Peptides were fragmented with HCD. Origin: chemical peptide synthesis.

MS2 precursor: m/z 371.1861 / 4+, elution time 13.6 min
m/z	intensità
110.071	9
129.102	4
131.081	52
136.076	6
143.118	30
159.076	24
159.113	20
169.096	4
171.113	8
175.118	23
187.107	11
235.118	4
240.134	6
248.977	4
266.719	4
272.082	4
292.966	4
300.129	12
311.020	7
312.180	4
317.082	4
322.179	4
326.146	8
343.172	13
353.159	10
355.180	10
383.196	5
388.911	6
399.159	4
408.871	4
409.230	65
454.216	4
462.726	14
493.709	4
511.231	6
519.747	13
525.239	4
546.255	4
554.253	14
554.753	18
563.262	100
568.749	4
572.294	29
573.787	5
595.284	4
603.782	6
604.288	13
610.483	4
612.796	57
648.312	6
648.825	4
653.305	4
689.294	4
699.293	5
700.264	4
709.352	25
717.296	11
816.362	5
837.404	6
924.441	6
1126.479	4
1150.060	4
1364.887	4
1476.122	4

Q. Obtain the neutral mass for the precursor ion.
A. 1480.715 Da; that is (m/z − 1.00728) times 4.

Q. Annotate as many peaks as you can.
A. Imm-H = 110.07 | int SA-CO = 131.08 | Imm-Y = 136.08 | int AV-CO = 143.12 | int SA = 159.08 | a2 = 159.11 | b2-H2O = 169.10 | int AV = 171.11 | y1 = 175.12 | b2 = 187.11 | int PH = 235.12 | b3-H2O = 240.13 | y2 = 312.18 | int SQH = 353.16 | y5^2 = 355.18 | y10^3 = 408.87 | y3 = 409.23 | y7-NH3^2 = 454.22 | y7^2 = 462.73 | y8-NH3^2 = 511.23 | y8^2 = 519.75 | y9-H2O^2 = 554.25 | y9-NH3^2 = 554.75 | y9^2 = 563.26 | y4 = 572.29 | y10-NH3^2 = 604.29 | y10^2 = 612.80 | y11^2 = 648.31 | y5 = 709.35 | y6 = 837.40 | y7 = 924.44

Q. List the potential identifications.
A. VSAVSNSQHYPHR, probability 99%

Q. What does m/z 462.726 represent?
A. m/z 462.726, ion y7^2, the last 7 residues (SQHYPHR), charge 2+.

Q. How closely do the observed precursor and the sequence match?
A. The expected m/z is 371.1866, making the error -1.2 ppm.

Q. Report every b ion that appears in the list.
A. b2.

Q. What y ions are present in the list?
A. y1, y2, y3, y4, y5, y6, y7, y8, y9, y10 and y11.